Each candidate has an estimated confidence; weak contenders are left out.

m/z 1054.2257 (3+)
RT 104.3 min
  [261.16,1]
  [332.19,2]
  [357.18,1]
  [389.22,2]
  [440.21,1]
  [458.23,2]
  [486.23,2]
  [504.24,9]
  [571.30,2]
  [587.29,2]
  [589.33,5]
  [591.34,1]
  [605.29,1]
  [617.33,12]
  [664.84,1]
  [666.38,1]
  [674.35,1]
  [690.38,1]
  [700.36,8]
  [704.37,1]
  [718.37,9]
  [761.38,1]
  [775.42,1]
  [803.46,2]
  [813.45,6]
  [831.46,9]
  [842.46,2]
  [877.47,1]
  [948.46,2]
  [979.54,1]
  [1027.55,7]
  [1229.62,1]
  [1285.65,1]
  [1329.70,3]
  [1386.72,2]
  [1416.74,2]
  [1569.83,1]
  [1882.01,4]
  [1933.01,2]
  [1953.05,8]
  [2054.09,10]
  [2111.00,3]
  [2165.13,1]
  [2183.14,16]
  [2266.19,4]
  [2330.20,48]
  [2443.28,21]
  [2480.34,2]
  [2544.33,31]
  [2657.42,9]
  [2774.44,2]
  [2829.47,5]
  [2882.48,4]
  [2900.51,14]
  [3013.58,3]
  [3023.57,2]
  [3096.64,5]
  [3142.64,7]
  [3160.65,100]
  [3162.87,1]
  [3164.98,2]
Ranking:
1) FLAGDITIFETAQALVAAVHM[Oxidation]VAADLETVK, near certain
Mods: oxidation on M21
Formula: C143H230N34O44S
Intensity explained: 88%
Backbone bonds with an ion: 18 of 29
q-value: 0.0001
Residues the ladder does not order: A14-L15, V16-A17, H20-A23, A24-K30
Matched peaks: b2 261.16 | b3 332.19 | internal-LAGD 357.18 | b4 389.22 | b5-H2O 486.23 | b5 504.24 | a6 589.33 | b6 617.33 | y12 2+ 664.84 | a7 690.38 | y13 2+ 700.36 | b7 718.37 | y7 775.42 | a8 803.46 | b8-H2O 813.45 | b8 831.46 | y17 2+ 877.47 | y20 2+ 1027.55 | y11 1229.62 | y26 2+ 1386.72 | y15 1569.83 | y18 1882.01 | y19 1953.05 | y20 2054.09 | y21-H2O 2165.13 | y21 2183.14 | y22-CH4SO 2266.19 | y22 2330.20 | y23 2443.28 | y24-CH4SO 2480.34 | y24 2544.33 | y25 2657.42 | y27 2829.47 | y28-H2O 2882.48 | y28 2900.51 | y29 3013.58 | prec 3160.65

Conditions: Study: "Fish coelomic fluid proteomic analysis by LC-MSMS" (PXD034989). Proteolysis was carried out with trypsin. Note that the instrument was timsTOF Pro.